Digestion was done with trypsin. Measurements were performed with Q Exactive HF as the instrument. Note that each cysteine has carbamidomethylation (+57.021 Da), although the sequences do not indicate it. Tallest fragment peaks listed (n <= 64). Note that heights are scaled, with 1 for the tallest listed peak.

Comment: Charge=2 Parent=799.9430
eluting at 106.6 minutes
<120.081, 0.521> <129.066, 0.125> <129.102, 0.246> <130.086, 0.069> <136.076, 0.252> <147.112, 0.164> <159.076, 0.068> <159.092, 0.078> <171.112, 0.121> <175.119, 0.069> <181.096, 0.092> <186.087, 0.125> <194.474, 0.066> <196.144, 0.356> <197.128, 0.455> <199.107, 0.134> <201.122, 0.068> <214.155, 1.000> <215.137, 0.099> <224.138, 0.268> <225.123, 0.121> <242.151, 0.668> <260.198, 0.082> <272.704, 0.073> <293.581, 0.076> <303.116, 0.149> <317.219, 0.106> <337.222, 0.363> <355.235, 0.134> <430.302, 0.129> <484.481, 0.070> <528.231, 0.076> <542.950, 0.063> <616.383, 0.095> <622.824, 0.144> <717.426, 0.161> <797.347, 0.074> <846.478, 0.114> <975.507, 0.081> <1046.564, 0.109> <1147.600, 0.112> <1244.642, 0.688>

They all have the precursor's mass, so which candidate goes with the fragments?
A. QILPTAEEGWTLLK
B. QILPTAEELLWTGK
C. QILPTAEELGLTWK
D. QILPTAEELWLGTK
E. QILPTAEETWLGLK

Selected: E, QILPTAEETWLGLK. Match counts for b and y ions: 11 for A, 10 for B, 10 for C, 10 for D and 14 for E.

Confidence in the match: 98%
Peak labels:
147.11 → y1
260.20 → y2
317.22 → y3
430.30 → y4
616.38 → y5
717.43 → y6
846.48 → y7
975.51 → y8
1046.56 → y9
1147.60 → y10
1244.64 → y11
622.82 → y11^2+
242.15 → b2
355.24 → b3
129.10 → y1-H2O
130.09 → y1-NH3
224.14 → b2-H2O
225.12 → b2-NH3
337.22 → b3-H2O
214.16 → a2
171.11 → internal-LG
181.10 → internal-PT-H2O
199.11 → internal-PT
528.23 → internal-PTAEE
159.09 → imm. W